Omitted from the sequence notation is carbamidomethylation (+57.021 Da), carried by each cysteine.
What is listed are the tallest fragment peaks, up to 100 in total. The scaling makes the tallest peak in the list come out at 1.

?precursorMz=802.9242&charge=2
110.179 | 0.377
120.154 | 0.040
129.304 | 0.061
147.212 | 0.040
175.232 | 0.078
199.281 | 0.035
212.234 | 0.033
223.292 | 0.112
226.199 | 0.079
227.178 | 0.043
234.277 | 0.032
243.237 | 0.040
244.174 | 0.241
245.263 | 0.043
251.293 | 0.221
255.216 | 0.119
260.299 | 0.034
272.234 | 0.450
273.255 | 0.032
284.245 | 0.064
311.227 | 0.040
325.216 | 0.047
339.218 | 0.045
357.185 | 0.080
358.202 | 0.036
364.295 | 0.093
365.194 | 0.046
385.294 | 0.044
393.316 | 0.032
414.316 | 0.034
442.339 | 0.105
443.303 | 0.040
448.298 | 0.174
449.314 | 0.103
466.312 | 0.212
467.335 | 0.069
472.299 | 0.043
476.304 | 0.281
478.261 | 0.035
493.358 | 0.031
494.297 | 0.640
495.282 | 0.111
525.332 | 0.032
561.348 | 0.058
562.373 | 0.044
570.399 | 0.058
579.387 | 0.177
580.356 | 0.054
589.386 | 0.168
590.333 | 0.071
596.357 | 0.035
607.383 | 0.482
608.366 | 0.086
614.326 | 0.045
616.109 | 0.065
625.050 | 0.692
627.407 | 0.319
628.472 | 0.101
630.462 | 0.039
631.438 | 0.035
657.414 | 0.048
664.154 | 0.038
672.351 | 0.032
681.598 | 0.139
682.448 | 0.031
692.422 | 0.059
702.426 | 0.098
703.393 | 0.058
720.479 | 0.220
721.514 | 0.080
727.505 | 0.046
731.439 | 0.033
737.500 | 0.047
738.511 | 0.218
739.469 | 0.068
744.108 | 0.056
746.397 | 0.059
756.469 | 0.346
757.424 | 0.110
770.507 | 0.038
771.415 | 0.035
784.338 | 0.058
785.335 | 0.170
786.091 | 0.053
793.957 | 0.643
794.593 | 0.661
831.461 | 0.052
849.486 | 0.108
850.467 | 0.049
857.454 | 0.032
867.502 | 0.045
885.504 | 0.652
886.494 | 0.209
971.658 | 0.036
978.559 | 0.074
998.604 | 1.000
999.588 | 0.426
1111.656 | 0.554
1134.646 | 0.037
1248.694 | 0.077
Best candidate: ENLHLLEEGQGIPR
Est. probability: 0.60
Neutral mass: 1603.834 Da
Peak labels: y11 = 1248.694

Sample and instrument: Sample details: run type: standard. Fragmentation mode: HCD. Material: synthetic peptides.